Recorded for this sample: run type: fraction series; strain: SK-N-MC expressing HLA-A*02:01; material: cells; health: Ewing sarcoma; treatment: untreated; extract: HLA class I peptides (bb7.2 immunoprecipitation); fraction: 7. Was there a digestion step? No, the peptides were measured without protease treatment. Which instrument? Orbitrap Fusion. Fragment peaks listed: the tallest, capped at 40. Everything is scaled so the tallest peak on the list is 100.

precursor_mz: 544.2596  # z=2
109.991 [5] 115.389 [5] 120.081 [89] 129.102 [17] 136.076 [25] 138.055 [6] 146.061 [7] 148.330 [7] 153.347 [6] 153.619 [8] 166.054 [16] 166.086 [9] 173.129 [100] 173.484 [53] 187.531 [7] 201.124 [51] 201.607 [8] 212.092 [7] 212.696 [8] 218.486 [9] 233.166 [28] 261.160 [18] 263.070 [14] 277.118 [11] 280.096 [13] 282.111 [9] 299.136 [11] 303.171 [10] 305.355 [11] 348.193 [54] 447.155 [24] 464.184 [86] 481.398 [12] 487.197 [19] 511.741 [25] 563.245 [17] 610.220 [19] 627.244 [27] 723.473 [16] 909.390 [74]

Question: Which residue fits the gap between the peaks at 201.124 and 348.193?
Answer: Measured gap 147.069 versus residue mass 147.068: a match to phenylalanine (F).

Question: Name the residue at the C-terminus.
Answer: M = methionine.

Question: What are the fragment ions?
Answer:
* 166.054 = y1
* 280.096 = y2
* 464.184 = y4
* 627.244 = y5
* 201.124 = b2
* 348.193 = b3
* 263.070 = y2-NH3
* 447.155 = y4-NH3
* 563.245 = y5-CH4SO
* 610.220 = y5-NH3
* 173.129 = a2
* 233.166 = int LF-CO
* 261.160 = int LF
* 299.136 = int PSN
* 120.081 = Imm-F
* 136.076 = Imm-Y

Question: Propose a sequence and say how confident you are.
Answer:
* SLFIYPSNM[Oxidation], probability 0.99

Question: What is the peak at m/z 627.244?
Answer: mz=627.244; ion=y5; description=the last 5 residues (YPSNM), charge 1+

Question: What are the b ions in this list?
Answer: b2 and b3.